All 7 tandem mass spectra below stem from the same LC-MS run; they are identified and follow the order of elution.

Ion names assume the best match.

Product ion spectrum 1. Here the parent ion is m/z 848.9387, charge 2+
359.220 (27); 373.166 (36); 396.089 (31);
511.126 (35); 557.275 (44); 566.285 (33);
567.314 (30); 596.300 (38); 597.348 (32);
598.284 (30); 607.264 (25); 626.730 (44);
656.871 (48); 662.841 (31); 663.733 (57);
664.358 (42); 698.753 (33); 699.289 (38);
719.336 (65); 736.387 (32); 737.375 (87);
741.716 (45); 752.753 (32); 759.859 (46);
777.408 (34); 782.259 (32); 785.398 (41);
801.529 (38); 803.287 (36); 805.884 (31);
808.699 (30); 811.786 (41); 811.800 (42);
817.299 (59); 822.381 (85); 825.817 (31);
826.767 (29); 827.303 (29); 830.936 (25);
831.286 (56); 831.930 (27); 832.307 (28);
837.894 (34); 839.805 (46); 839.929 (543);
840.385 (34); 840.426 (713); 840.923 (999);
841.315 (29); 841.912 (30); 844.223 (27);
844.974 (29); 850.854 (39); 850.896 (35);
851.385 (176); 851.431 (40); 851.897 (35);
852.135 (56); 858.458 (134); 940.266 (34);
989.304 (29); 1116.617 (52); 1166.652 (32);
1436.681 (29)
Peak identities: 840.923 = p-NH3 2+ M+1, 840.426 = p-NH3 2+, 839.929 = p-H2O 2+, 858.458 = y8, 822.381 = b7-NH3, 557.275 = b10-NH3 2+, 664.358 = y6, 736.387 = y13 2+, 662.841 = b12 2+, 567.314 = y5, 1436.681 = b13-NH3
Rank 1: QPC(cam)PVTRPPPPPEPK
Match confidence: good, 90%
Mass error: -8.1 ppm
Intensity explained: 56%
Bond coverage: 5 of 14

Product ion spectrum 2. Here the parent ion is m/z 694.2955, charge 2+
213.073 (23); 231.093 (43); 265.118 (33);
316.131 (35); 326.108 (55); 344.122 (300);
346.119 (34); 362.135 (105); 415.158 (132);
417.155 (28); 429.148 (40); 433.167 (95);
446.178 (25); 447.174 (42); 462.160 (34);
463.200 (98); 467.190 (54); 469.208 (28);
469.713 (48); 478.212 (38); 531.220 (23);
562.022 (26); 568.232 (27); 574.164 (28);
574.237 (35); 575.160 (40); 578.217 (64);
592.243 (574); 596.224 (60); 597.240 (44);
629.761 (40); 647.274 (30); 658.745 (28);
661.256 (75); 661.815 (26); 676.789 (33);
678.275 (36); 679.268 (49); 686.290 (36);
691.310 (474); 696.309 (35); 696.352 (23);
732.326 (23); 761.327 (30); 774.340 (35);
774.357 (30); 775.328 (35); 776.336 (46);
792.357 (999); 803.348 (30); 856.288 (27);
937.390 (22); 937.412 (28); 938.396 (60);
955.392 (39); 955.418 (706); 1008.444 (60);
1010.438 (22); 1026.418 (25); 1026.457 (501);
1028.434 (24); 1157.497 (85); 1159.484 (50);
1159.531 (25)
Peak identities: 792.357 = y6, 955.418 = y7, 592.243 = y4, 1026.457 = y8, 691.310 = y5, 344.122 = b3-H2O, 415.158 = b4-H2O, 362.135 = b3, 463.200 = y3, 433.167 = b4, 1157.497 = y9, 578.217 = b5-H2O, 596.224 = b5, 938.396 = y7-NH3, 1008.444 = y8-H2O, 467.190 = internal TMAY, 679.268 = b6-H2O, 231.093 = b2, 478.212 = y7 2+, 574.237 = y4-H2O, 775.328 = y6-NH3, 774.357 = y6-H2O, 469.208 = y7-H2O 2+, 937.412 = y7-H2O, 446.178 = y3-NH3
Rank 1: ETMAYTVEC(cam)QR
Match confidence: firm, 99%
Mass error: -10.3 ppm
Intensity explained: 78%
Bond coverage: 7 of 10

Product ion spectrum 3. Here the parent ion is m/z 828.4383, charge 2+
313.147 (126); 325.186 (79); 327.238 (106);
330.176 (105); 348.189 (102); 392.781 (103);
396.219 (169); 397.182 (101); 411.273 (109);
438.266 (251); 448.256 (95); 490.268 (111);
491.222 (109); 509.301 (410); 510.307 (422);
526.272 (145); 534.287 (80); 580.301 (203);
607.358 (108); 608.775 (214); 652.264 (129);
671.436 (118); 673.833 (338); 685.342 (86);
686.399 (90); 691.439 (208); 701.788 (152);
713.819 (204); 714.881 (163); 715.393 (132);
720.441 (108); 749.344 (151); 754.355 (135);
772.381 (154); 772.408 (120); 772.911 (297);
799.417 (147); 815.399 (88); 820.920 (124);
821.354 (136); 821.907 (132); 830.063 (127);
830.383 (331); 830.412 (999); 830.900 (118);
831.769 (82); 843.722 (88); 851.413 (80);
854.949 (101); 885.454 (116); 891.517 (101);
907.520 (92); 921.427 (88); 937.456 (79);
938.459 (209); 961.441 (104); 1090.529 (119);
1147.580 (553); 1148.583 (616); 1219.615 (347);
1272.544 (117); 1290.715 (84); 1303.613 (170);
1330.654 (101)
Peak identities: 1148.583 = y11 M+1, 1147.580 = y11, 509.301 = b5, 673.833 = y13 2+, 438.266 = b4, 714.881 = y14-NH3 2+, 330.176 = y3-H2O, 348.189 = y3, 907.520 = b9, 1290.715 = b13-H2O, 534.287 = y5, 937.456 = y9
Rank 1: LPVQAPLSTSQSVSNK
Match confidence: good, 90%
Mass error: -16.3 ppm
Intensity explained: 26%
Bond coverage: 7 of 15

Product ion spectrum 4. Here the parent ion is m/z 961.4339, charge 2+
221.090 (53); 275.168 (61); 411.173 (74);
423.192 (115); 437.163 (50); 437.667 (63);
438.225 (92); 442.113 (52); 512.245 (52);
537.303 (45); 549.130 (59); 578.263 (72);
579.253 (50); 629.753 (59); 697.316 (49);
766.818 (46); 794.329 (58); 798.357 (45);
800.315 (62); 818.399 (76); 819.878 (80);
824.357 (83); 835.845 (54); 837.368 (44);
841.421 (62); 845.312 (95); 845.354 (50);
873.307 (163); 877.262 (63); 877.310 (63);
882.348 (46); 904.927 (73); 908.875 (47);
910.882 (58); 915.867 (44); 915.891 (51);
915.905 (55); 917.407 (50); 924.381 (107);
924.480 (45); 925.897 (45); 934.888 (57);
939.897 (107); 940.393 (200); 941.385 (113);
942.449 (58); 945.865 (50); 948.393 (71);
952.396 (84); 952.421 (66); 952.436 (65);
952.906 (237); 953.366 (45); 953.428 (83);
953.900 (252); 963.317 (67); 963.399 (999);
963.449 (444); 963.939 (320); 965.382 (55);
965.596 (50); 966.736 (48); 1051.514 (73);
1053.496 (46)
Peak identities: 423.192 = b4, 824.357 = b7, 952.436 = p-H2O 2+, 275.168 = y3, 537.303 = y5
Rank 1: DGIHC(cam)LQC(cam)NSSLVYGAK
Match confidence: good, 90%
Mass error: -15.1 ppm
Intensity explained: 6%
Bond coverage: 4 of 16

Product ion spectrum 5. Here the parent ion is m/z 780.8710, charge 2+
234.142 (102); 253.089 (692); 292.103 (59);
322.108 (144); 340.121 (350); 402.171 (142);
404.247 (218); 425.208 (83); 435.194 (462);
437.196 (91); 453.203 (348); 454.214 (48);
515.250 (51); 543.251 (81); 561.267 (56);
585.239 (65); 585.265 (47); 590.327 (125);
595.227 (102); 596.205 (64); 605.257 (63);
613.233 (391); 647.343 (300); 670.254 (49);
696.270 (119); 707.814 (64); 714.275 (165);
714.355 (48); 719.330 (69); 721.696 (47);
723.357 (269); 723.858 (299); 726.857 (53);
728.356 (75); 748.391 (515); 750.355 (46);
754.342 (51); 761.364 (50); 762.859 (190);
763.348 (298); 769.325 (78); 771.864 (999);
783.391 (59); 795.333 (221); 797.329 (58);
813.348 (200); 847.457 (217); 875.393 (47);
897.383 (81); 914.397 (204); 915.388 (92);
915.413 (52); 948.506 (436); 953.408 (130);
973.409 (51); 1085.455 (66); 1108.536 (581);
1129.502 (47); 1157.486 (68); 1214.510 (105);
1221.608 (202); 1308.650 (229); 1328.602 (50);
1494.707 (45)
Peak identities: 771.864 = p-H2O 2+, 253.089 = b2, 1108.536 = y10, 748.391 = y7, 435.194 = b4-H2O, 948.506 = y9, 613.233 = b5, 340.121 = b3, 453.203 = b4, 647.343 = y6, 723.858 = y13 2+ M+1, 723.357 = y13 2+, 1308.650 = y12, 795.333 = b7-H2O, 404.247 = y4, 847.457 = y8, 914.397 = b8, 1221.608 = y11, 813.348 = b7, 714.275 = b6, 322.108 = b3-H2O, 402.171 = internal TGWG, 953.408 = b9-H2O, 590.327 = y5, 696.270 = b6-H2O, 1214.510 = b11, 595.227 = b5-H2O, 234.142 = y2, 425.208 = a4, 1157.486 = b10, 585.239 = a5, 707.814 = b13 2+, 714.355 = y13-H2O 2+, 1129.502 = a10
Rank 1: DHSLC(cam)TVTGWGLSK
Match confidence: firm, 99%
Mass error: -8.2 ppm
Intensity explained: 80%
Bond coverage: 13 of 13

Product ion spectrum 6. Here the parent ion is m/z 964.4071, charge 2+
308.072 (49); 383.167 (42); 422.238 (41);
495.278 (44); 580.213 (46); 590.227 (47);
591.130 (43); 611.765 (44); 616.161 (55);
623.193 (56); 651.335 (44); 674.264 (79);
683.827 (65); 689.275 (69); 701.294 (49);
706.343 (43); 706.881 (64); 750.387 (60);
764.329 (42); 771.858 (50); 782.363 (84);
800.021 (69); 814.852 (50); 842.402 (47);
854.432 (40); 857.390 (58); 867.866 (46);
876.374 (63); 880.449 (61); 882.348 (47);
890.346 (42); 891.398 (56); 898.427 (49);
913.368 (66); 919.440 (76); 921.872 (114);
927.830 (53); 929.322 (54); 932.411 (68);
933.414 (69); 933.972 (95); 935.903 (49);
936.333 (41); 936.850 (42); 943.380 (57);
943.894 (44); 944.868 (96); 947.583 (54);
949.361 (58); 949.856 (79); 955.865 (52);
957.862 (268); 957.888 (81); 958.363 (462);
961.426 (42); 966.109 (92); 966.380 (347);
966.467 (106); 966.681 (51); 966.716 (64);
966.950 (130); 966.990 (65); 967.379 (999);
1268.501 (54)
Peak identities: 782.363 = y14 2+, 689.275 = b6, 932.411 = p-CH4SO 2+, 308.072 = b2, 611.765 = y11-NH3 2+, 651.335 = y6, 422.238 = y3
Rank 1: M(ox)C(cam)GPNLAC(cam)EDLSAAFQK
Match confidence: good, 90%
Mass error: -14.4 ppm
Intensity explained: 7%
Bond coverage: 5 of 16

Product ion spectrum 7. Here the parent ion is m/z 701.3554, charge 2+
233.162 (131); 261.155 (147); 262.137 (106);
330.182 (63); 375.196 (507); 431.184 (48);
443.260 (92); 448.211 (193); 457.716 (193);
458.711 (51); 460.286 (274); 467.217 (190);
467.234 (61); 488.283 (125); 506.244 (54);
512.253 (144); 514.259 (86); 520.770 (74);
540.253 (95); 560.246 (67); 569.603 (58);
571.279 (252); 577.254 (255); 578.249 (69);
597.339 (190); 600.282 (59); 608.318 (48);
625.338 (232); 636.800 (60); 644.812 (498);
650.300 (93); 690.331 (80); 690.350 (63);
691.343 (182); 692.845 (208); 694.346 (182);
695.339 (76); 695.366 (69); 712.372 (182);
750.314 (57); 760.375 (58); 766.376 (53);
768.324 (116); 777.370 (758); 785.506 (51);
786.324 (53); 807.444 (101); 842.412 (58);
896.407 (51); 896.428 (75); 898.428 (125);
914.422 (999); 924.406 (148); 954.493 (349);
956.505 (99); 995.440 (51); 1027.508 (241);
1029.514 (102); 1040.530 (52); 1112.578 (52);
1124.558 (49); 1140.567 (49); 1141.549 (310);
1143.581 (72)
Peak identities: 914.422 = y7, 777.370 = y6, 375.196 = b3, 644.812 = y10 2+, 954.493 = b8, 1141.549 = y9, 460.286 = a4, 577.254 = y4, 571.279 = y9 2+, 1027.508 = y8, 625.338 = b5, 692.845 = p-NH3 2+, 457.716 = y7 2+, 448.211 = y3, 467.217 = internal HSLE, 712.372 = b6, 261.155 = b2, 512.253 = internal FNIH, 233.162 = a2, 488.283 = b4, 262.137 = y2, 807.444 = b7-H2O, 514.259 = y8 2+, 690.331 = y5, 695.339 = b6-NH3, 1112.578 = a9, 896.407 = y7-H2O, 1140.567 = b9, 431.184 = y3-NH3, 608.318 = b5-NH3
Rank 1: LFNIHSLEWDK
Match confidence: firm, 99%
Mass error: -9.0 ppm
Intensity explained: 71%
Bond coverage: 9 of 10

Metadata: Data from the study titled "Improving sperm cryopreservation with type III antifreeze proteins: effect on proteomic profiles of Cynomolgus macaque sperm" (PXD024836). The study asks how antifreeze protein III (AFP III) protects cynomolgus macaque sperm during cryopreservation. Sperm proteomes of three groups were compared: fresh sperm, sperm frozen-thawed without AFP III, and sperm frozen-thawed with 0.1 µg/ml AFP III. The sample: organism: Macaca fascicularis; material: sperm. enzyme=trypsin. Instrument = timsTOF Pro.